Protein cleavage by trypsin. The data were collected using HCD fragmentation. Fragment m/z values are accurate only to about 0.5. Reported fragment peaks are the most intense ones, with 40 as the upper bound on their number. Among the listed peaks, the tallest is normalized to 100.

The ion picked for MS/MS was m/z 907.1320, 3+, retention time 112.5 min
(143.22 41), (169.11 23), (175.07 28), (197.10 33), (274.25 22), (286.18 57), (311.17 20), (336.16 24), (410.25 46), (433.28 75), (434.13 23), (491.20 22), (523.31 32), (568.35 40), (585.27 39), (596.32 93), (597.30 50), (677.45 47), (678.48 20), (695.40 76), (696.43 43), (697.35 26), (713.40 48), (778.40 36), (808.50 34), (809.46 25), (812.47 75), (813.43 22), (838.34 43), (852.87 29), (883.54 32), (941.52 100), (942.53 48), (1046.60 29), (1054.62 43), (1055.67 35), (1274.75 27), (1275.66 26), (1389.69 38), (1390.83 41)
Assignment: [+57.0215]-LDFYVLPVVNIDGYIYTWTTNR
P(correct): 0.65
Runners-up: LD[+57.0215]FYVLPVVNIDGYIYTWTTNR (0.05)
Ion assignments for the first candidate: a1 at 143.22; y1 at 175.07; b2 at 286.18; b3 at 433.28; b3 iso1 at 434.13; y4 at 491.20; b4 at 596.32; y5 at 677.45; y5 iso1 at 678.48; b5 or y11++ at 695.40; y6 at 778.40; b6 at 808.50; y7 at 941.52; y7 iso1 at 942.53; y8 at 1054.62; y8 iso1 at 1055.67; y10 at 1274.75; y10 iso1 at 1275.66; y11 at 1389.69; y11 iso1 at 1390.83